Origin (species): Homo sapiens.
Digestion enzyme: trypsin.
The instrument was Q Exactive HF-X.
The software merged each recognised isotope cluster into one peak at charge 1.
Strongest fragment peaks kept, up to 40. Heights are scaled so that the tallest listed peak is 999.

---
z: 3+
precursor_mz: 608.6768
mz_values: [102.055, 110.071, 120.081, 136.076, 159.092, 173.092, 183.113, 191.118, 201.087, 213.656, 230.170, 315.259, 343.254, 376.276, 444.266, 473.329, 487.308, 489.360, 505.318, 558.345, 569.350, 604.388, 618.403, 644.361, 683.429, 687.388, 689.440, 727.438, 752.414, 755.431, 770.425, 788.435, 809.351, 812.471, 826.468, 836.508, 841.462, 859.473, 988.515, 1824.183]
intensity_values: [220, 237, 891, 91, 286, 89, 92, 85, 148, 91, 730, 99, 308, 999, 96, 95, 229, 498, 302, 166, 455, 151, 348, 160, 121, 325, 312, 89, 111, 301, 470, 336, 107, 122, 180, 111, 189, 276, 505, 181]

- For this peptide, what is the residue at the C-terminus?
  The residue is lysine (K).

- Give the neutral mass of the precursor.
  The calculation (m/z − 1.00728) × 3 returns 1823.009 Da.

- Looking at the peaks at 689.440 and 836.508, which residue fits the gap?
  Measured gap 147.068 versus residue mass 147.068: a match to phenylalanine (F).

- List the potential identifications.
  [TMT6plex]-GLGTETAEFAELK[TMT6plex]
Probability: 0.98

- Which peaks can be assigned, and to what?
  376.276 -> y1, 489.360 -> y2, 618.403 -> y3, 689.440 -> y4, 836.508 -> y5, 558.345 -> b4, 687.388 -> b5, 788.435 -> b6, 859.473 -> b7, 988.515 -> b8, 770.425 -> b6-H2O, 841.462 -> b7-H2O, 173.092 -> internal TA, 201.087 -> internal AE, 102.055 -> imm. E, 120.081 -> imm. F, 230.170 -> tag ion

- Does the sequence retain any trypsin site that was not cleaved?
  There are none.

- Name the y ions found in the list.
  y1, y2, y3, y4 and y5.